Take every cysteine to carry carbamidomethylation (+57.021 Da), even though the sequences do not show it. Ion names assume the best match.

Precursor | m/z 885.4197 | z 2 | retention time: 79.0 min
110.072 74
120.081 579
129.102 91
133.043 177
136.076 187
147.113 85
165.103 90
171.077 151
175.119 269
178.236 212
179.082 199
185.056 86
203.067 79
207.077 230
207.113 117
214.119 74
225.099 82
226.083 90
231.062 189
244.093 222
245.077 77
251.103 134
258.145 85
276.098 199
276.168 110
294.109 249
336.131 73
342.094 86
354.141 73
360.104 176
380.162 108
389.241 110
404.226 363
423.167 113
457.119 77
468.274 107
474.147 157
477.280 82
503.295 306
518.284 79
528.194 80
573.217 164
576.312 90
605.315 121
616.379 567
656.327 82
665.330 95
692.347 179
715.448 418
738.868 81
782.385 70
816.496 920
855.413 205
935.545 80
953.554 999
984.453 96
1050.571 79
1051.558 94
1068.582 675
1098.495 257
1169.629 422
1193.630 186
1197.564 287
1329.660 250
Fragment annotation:
* 175.119 = y1
* 276.168 = y2
* 404.226 = y3
* 503.295 = y4
* 616.379 = y5
* 715.448 = y6
* 816.496 = y7
* 953.554 = y8
* 477.280 = y8^2
* 1068.582 = y9
* 1169.629 = y10
* 1329.660 = y11
* 665.330 = y11^2
* 738.868 = y12^2
* 782.385 = y13^2
* 207.077 = b1
* 294.109 = b2
* 528.194 = b8^2
* 935.545 = y8-H2O
* 468.274 = y8-H2O^2
* 1050.571 = y9-H2O
* 1051.558 = y9-NH3
* 576.312 = y10-H2O^2
* 656.327 = y11-H2O^2
* 276.098 = b2-H2O
* 423.167 = b3-H2O
* 179.082 = a1
* 336.131 = internal-TDH-H2O
* 354.141 = internal-TDH
* 110.072 = immonium H
* 120.081 = immonium F
* 133.043 = immonium C(cam)
* 136.076 = immonium Y
Call: [+43.0058]-YSFCTDHTVLVQTR (0.90)
Modified residues: carbamylation on the N-terminus
Chemical formula: C76H116N22O25S
Calculated mass: 1768.8203 Da
Error: +2.6 ppm
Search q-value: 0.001
From protein: Fibronectin (FN1, P02751)
Residues: 398-411
Measured neutral mass: 1768.825 Da
Residues whose order the peaks leave open: none

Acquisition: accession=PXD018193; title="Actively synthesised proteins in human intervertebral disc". Organism: Homo sapiens. Recorded for this sample: material: nucleus pulposus; treatment: ex vivo explant culture with heavy arginine and lysine in hypoxia (1% oxygen); time: 7 days; medium: arginine- and lysine-free alpha-MEM with 10% dialysed FBS, Arg6 and Lys4. Digestion: trypsin. Instrument: Orbitrap Fusion Lumos (fragmentation by HCD).